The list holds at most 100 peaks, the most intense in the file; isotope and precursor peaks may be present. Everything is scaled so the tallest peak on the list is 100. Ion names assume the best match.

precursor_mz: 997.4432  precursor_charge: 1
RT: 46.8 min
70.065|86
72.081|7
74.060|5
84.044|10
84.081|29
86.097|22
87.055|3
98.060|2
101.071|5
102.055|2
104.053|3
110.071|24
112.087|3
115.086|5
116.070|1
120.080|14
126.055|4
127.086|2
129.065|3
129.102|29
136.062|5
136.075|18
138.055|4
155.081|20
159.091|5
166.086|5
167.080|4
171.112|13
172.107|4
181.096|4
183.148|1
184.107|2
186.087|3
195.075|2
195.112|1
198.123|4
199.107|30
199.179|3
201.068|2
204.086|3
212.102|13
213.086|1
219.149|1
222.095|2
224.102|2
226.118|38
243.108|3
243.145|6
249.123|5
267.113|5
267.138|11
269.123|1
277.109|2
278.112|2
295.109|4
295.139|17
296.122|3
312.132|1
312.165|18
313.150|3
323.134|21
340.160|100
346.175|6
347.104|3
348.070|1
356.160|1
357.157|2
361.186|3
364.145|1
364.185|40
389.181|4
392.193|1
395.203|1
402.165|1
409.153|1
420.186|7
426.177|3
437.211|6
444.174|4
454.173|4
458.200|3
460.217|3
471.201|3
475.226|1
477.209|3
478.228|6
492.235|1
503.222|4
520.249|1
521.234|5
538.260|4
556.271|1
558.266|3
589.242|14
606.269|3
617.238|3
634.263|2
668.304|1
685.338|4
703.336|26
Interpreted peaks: 70.065 is immonium P | 74.060 is immonium T | 87.055 is immonium N | 104.053 is immonium M | 120.080 is immonium F | 136.075 is immonium Y | 166.086 is y1 | 226.118 is int(PGA) | 243.108 is int(GAN) | 249.123 is y2-H2O | 267.113 is a2 | 295.109 is b2 | 295.139 is int(NPT-H2O) | 313.150 is int(NPT) | 340.160 is int(PGAN) | 346.175 is y3-H2O | 364.185 is y3 | 389.181 is int(YPGA) | 437.211 is int(PGANP) | 460.217 is y4-H2O | 478.228 is y4 | 538.260 is int(PGANPT) | 606.269 is a6 | 617.238 is b6-NH3 | 634.263 is b6 | 703.336 is y7
Peptide matches:
#1 MYPGANPTF (99%)
Modifications: none
Monoisotopic mass: 996.4375 Da
Explained intensity: 49%
Protein match: Myelin-associated neurite-outgrowth inhibitor (FAM168B, A1KXE4)
Observed mass: 996.436 Da
Order not fixed by the main ion series: M1-Y2, P3-A5, P7-T8

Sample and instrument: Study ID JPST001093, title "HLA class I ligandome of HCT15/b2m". Species: Homo sapiens. HLA class I complexes immunoprecipitated from cells with W6/32 antibody; bound peptides eluted and analysed by LC-MS/MS on a Q Exactive. No protease digestion was performed before the peptides were measured. For these measurements the instrument was Q Exactive.